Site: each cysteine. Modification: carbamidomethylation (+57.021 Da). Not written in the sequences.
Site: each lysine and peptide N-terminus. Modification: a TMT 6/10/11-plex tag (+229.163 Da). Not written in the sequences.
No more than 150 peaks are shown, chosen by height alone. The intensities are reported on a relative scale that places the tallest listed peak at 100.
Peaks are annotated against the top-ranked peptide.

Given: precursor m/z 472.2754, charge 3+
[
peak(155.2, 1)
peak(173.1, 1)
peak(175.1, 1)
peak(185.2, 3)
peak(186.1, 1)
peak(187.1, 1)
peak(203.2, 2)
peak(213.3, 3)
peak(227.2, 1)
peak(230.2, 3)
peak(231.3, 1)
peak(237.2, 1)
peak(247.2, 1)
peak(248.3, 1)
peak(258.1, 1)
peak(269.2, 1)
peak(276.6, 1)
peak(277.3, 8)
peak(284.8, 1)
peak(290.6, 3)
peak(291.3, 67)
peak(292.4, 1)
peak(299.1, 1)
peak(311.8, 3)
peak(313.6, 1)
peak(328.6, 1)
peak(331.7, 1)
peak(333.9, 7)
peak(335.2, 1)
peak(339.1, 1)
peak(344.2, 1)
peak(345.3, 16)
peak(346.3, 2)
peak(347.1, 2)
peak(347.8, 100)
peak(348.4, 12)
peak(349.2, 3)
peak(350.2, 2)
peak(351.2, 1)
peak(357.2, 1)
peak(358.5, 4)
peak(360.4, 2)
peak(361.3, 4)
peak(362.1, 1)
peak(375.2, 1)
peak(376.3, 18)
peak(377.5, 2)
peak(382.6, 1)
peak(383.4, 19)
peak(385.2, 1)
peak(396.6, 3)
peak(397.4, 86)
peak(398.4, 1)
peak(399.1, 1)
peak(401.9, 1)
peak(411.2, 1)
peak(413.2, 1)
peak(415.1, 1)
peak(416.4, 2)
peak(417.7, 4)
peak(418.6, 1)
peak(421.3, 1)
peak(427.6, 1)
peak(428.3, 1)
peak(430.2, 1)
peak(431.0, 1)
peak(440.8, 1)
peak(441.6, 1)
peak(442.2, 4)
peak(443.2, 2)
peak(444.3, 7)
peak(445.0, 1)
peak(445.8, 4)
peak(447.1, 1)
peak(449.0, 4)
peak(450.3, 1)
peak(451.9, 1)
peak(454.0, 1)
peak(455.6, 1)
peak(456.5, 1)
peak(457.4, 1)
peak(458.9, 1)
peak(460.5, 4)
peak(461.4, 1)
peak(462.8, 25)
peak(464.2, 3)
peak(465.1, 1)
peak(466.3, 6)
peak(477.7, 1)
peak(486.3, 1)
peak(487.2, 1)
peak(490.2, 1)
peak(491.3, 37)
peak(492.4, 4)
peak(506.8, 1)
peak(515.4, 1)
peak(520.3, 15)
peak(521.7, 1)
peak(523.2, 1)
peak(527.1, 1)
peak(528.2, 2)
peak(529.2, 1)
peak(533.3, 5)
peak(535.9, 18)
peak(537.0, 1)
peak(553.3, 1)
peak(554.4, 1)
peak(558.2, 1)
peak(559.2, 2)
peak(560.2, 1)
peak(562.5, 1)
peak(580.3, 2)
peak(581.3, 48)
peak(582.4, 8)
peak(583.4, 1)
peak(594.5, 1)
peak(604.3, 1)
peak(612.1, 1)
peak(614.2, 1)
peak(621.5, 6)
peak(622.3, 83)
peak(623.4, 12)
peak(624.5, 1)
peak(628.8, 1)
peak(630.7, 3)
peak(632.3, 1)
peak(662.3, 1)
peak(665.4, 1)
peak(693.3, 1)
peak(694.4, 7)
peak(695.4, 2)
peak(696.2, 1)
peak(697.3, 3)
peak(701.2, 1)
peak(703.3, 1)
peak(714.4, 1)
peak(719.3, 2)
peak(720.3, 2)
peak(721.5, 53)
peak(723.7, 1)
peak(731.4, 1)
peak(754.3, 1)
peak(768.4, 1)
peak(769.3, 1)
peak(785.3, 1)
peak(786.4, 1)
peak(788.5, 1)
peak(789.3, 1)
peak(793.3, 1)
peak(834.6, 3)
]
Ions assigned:
* 291.3 = b3^2
* 345.3 = b1
* 347.8 = b4^2
* 361.3 = y4^2
* 376.3 = y1
* 397.4 = b5^2
* 417.7 = y5^2
* 444.3 = b2
* 462.8 = b6^2
* 491.3 = y2
* 492.4 = y2 isotope
* 520.3 = b7^2
* 535.9 = y7^2
* 581.3 = b3
* 582.4 = b3 isotope
* 622.3 = y3
* 623.4 = y3 isotope
* 694.4 = b4
* 695.4 = b4 isotope
* 721.5 = y4
* 834.6 = y5
Peptide: DVHIVMDK
Confidence in the match: high
Modifications: only the fixed ones; Molecular formula: C57[13C]8H109N13[15N]2O17S; Precursor mass error: -0.8 ppm; Cleavages seen: 7 of 7; Protein: Nucleolin S homeolog (PAPYR_8034, A0ABQ8UBH7); Measured neutral mass: 1413.804 Da; Peptide ends: one end was not made by the enzyme

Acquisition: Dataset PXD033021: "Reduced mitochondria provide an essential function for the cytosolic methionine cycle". The sample is from Paratrimastix pyriformis. The proteins were cleaved with trypsin. Precursors were fragmented using CID; instrument: Orbitrap Fusion. Fragment m/z values are accurate only to about 0.5.